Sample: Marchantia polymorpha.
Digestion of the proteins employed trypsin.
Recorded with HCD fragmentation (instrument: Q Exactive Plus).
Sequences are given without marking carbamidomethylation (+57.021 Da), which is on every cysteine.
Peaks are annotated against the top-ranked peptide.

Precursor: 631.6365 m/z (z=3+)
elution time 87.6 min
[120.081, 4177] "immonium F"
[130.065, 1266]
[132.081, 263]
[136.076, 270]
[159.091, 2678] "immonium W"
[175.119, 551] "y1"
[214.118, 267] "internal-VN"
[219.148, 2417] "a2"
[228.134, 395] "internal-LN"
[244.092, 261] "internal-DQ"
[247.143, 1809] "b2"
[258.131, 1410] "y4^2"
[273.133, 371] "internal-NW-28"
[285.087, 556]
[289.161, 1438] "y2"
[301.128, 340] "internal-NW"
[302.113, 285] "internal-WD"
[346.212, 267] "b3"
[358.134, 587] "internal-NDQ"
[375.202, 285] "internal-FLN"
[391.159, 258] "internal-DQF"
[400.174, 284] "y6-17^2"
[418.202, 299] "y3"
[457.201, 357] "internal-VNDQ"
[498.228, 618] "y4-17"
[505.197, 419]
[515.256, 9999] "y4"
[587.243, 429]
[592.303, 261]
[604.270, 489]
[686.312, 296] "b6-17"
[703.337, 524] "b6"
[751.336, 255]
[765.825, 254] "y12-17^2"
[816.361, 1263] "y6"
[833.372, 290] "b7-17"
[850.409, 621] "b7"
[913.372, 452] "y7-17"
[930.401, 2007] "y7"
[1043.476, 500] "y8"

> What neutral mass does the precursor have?
It comes to 1891.888 Da, via (m/z − 1.00728) × 3.

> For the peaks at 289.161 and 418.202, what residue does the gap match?
Gap of 129.041 observed, consistent with residue mass 129.043 for glutamate (E).

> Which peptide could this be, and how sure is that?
{"VFVNDQFLNWDPENR": 0.99}